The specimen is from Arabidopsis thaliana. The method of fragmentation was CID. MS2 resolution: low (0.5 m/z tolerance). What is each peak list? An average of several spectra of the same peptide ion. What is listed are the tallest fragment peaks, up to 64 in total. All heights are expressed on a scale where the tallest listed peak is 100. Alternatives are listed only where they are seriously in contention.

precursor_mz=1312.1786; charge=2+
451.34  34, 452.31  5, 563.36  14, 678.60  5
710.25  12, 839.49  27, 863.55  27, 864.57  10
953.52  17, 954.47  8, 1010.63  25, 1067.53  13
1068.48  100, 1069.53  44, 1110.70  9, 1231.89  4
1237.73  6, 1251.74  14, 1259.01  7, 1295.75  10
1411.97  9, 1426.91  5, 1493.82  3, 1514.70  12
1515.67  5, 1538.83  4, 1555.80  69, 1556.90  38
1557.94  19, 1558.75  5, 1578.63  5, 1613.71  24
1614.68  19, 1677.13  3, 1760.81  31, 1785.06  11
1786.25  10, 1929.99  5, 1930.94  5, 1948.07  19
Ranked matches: {"[iTRAQ8plex]-EEFENDSGSSQVFWLLK[iTRAQ8plex]": 0.99}
Modifications: an iTRAQ 8-plex tag on the N-terminus and an iTRAQ 8-plex tag on K17 | Calculated mass: 2622.3427 Da | Cleavages seen: 11 of 16 | Species: Arabidopsis thaliana | Order taken from the database: E1-E2, S7-G8, W14-L16
Explained peaks:
451.34  34 "y1+", 452.31  5 "y1+ 13C", 563.36  14 "b2+", 678.60  5 "?"
710.25  12 "b3+", 839.49  27 "b4+", 863.55  27 "y4+", 864.57  10 "y4+ 13C"
953.52  17 "b5+", 954.47  8 "b5+ 13C", 1010.63  25 "y5+", 1067.53  13 "?"
1068.48  100 "b6+", 1069.53  44 "b6+ 13C", 1110.70  9 "?", 1231.89  4 "?"
1237.73  6 "y7+", 1251.74  14 "?", 1259.01  7 "?", 1295.75  10 "?"
1411.97  9 "y9+", 1426.91  5 "?", 1493.82  3 "?", 1514.70  12 "b11+"
1515.67  5 "b11+ 13C", 1538.83  4 "y11-NH3+", 1555.80  69 "y11+", 1556.90  38 "y11+ 13C"
1557.94  19 "?", 1558.75  5 "?", 1578.63  5 "?", 1613.71  24 "b12+"
1614.68  19 "b12+ 13C", 1677.13  3 "?", 1760.81  31 "b13+", 1785.06  11 "y13+"
1786.25  10 "y13+ 13C", 1929.99  5 "b14-NH3+", 1930.94  5 "b14-NH3+ 13C", 1948.07  19 "?"